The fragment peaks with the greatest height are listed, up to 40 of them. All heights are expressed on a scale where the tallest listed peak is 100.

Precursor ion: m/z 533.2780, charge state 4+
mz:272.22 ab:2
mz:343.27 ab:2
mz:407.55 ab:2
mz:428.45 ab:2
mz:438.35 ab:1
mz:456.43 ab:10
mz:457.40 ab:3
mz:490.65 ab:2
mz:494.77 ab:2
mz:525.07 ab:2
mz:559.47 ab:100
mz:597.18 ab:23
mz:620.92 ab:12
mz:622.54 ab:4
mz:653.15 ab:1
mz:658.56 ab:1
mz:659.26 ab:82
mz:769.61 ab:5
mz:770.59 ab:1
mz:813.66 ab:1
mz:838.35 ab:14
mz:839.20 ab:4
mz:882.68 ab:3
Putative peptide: GVDALPDNWLHVPIAYHGR
Estimated confidence: 90%
Modified residues: none; Formula: C98H144N28O26; Calculated mass: 2129.0807 Da; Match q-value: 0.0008; Protein match: Fumarylacetoacetase (SELMODRAFT_172914, D8RN86); Protein's organism: Selaginella moellendorffii
Identified fragments:
mz:272.22 ab:2 [b3]
mz:343.27 ab:2 [b4]
mz:407.55 ab:2 [unknown]
mz:428.45 ab:2 [a5]
mz:438.35 ab:1 [unknown]
mz:456.43 ab:10 [b5]
mz:457.40 ab:3 [b5 13C]
mz:490.65 ab:2 [unknown]
mz:494.77 ab:2 [unknown]
mz:525.07 ab:2 [unknown]
mz:559.47 ab:100 [unknown]
mz:597.18 ab:23 [unknown]
mz:620.92 ab:12 [unknown]
mz:622.54 ab:4 [unknown]
mz:653.15 ab:1 [unknown]
mz:658.56 ab:1 [unknown]
mz:659.26 ab:82 [unknown]
mz:769.61 ab:5 [unknown]
mz:770.59 ab:1 [unknown]
mz:813.66 ab:1 [unknown]
mz:838.35 ab:14 [y14(2+)]
mz:839.20 ab:4 [unknown]
mz:882.68 ab:3 [unknown]

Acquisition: Origin (species): Selaginella moellendorffii. Sample conditions: run type: fraction series; material: green tissue; extract: native protein extract, size exclusion chromatography; fraction: SEC fraction 23. Proteins were proteolysed with trypsin. Instrument: Orbitrap Fusion Lumos. Fragment tolerance: 0.5 m/z.